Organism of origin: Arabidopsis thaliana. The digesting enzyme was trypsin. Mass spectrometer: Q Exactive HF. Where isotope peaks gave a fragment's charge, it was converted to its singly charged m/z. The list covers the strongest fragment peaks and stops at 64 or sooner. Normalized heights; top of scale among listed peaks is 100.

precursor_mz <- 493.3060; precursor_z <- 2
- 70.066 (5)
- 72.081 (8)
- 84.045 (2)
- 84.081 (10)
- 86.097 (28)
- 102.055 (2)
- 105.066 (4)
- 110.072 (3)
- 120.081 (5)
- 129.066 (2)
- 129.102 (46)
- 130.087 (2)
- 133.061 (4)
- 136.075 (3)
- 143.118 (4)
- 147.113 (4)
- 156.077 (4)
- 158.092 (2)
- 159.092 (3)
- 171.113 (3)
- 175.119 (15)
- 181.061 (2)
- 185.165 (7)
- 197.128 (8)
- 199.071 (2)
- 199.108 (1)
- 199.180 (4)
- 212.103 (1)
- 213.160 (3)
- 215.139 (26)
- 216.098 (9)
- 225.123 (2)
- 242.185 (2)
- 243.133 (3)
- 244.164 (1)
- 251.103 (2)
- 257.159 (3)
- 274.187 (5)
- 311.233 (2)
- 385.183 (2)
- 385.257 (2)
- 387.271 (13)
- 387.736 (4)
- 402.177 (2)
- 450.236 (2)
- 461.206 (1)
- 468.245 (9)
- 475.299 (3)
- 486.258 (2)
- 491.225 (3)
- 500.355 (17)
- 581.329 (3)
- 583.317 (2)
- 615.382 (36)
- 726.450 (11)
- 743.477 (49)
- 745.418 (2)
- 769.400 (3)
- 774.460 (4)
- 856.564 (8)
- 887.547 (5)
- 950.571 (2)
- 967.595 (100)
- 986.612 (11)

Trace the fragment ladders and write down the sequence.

The precursor ion at m/z 493.3060 carries charge 2+, so its neutral mass is 984.597 Da.

The y ions, taken from the C-terminus, build up from water plus a proton (19.018):
y1 175.119: +156.101 = R
y2 274.187: +99.068 = V
y3 387.271: +113.084 = L/I
y4 500.355: +113.084 = L/I
y5 615.382: +115.027 = D
y6 743.477: +128.095 = K
y7 856.564: +113.087 = L/I
Mass difference, last y ion to MH+: 129.04 = E

Stepping through the b ions from the N-terminus, beginning from a proton (1.007):
b2 243.133: +242.126 = a gap that fits E + L/I, or K + N (order open)
b4 486.258: +243.125 = a gap that fits D + K, or R + S (order open)

For the matched peptide, EIKDILVR, the calculated mass is 984.597 Da. Telling L from I takes more than these masses.

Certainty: 99%
Identified fragments: {"175.119": "y1 +R", "274.187": "y2 +V", "387.271": "y3 +L", "500.355": "y4 +I", "615.382": "y5 +D", "743.477": "y6 +K", "856.564": "y7 +I", "243.133": "b2 +EI", "486.258": "b4 +KD", "158.092": "y1-NH3", "257.159": "y2-NH3", "726.450": "y6-NH3", "225.123": "b2-H2O", "468.245": "b4-H2O", "581.329": "b5-H2O", "102.055": "a1", "215.139": "a2", "185.165": "internal-LV-CO", "213.160": "internal-LV", "242.185": "internal-IK", "72.081": "Imm-V", "84.045": "Imm-E-H2O", "84.081": "Imm-K-NH3", "86.097": "Imm-L/I"}